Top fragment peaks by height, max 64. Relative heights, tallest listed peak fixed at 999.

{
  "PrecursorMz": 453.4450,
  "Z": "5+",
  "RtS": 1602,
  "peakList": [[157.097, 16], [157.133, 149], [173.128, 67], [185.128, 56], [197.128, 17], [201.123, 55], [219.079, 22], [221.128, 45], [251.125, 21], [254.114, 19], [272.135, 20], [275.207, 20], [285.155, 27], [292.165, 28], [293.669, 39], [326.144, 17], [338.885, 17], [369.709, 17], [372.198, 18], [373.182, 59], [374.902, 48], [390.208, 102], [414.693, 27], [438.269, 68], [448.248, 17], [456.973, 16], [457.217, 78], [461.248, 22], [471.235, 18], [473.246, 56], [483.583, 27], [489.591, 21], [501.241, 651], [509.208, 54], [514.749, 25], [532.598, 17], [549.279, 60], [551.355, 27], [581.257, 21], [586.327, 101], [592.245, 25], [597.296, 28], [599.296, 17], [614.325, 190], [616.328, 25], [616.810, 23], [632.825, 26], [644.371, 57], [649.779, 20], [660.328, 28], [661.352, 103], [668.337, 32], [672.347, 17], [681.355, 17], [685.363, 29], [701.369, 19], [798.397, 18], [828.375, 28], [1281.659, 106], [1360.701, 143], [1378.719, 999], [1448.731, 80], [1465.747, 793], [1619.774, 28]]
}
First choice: DRTQLAISPNNHEVHIYKK
Probability: 50%
Alternative assignments: DRTQIAISPNNHEVHIYKK - 50%
The sequence fits with Ile and with Leu.
Annotation, assuming the first:
LA-CO internal: 157.133
IS-CO internal: 173.128
LA internal: 185.128
IS internal: 201.123
b4 2+: 251.125
b2: 272.135
y2: 275.207
YK internal: 292.165
PNN internal: 326.144
b3: 373.182
y3: 438.269
a4: 473.246
b4: 501.241
y4: 551.355
a5: 586.327
PNNHE internal: 592.245
b5-NH3: 597.296
b5: 614.325
y10-NH3 2+: 632.825
b6-NH3: 668.337
y11-NH3 2+: 681.355
b6: 685.363
y10: 1281.659
y11-H2O: 1360.701
y11: 1378.719
y12-NH3: 1448.731
y12: 1465.747

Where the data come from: Source organism: Carassius carassius. Sample conditions: material: brain; extract: phosphopeptides (TiO2 enrichment). Protease: trypsin. Measured on Q Exactive.